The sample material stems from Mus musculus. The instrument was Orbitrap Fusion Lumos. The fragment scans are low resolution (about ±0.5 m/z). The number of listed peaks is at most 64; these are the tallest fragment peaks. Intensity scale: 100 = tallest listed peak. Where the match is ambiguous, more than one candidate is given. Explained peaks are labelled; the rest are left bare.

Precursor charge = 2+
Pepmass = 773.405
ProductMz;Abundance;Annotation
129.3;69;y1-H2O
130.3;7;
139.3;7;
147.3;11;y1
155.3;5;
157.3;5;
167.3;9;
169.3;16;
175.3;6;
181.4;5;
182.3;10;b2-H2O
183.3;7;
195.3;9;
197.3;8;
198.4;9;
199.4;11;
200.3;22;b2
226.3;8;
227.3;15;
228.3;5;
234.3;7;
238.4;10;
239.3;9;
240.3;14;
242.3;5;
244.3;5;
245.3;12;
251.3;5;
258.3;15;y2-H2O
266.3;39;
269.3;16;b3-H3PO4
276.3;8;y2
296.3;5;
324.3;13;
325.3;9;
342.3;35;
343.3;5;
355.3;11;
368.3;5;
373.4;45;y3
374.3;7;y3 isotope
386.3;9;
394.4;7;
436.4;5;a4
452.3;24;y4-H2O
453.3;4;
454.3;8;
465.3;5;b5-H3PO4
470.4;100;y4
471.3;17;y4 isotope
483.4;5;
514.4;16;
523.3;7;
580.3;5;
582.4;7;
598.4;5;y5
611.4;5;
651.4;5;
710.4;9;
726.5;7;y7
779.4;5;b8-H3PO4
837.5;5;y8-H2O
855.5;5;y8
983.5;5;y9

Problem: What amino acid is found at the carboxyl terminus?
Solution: Lysine, symbol K.

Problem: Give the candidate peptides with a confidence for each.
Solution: AKS(ph)PVKEGAKPPEK
Conf.: 0.99

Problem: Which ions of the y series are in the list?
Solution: y1, y2, y3, y4, y5, y7, y8 and y9.